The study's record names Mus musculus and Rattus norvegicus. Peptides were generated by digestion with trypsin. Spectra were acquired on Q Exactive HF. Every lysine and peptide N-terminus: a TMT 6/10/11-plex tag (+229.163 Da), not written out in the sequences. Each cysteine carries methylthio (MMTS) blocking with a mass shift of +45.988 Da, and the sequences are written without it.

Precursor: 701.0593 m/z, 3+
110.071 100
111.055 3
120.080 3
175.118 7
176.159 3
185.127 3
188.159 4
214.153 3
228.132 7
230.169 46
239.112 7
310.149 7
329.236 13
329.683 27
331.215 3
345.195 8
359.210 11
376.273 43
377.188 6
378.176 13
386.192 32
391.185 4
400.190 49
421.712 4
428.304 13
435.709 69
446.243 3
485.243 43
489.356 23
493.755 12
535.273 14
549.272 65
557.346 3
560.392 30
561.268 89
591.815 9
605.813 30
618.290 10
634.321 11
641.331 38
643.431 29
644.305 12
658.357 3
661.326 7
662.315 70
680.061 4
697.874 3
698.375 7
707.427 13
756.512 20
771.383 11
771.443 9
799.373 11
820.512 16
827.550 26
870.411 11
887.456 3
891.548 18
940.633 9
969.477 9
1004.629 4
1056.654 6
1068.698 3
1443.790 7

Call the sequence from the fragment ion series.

Given a precursor m/z of 701.0593 and a charge of 3+, the neutral mass equals 2100.156 Da.

From a start of water plus a proton (19.018), the y ions read from the C-terminal end:
y1 376.273: +357.255 = K(+229.16)
y2 489.356: +113.083 = L/I
y3 560.392: +71.036 = A
y4 707.427: +147.035 = M(+15.99)
y5 820.512: +113.085 = L/I
y6 891.548: +71.036 = A
y7 1004.629: +113.081 = L/I
Intact peptide (MH+) less the final y ion: 1096.53 = an open gap

With a proton (1.007) as the starting point, the b ladder from the N-terminus reads:
b1 359.210: +358.203 = E with the terminal +229.16
b2 446.243: +87.033 = S
b3 561.268: +115.025 = D
b4 662.315: +101.047 = T
b5 799.373: +137.058 = H
b6 870.411: +71.038 = A
b7 969.477: +99.066 = V

b 969.477 plus y 1004.629 differs from the neutral mass plus two protons by 128.06 = Q

Assigned peptide ESDTHAVQIALM[Oxidation]ALK, theoretical mass 2100.165 Da. The ladders do not distinguish L from I.

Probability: 0.99
Assignments:
376.273  y1
489.356  y2
560.392  y3
707.427  y4
820.512  y5
891.548  y6
1004.629  y7
359.210  b1
446.243  b2
561.268  b3
662.315  b4
799.373  b5
400.190  b5++
870.411  b6
435.709  b6++
969.477  b7
485.243  b7++
549.272  b8++
605.813  b9++
641.331  b10++
697.874  b11++
771.383  b12++
643.431  y4-CH4SO
756.512  y5-CH4SO
827.550  y6-CH4SO
940.633  y7-CH4SO
1068.698  y8-CH4SO
644.305  b4-H2O
391.185  b5-H2O++
331.215  a1
634.321  a4
185.127  IA internal
228.132  VQ internal
239.112  TH internal
310.149  THA internal
110.071  Imm-H
230.169  intact tag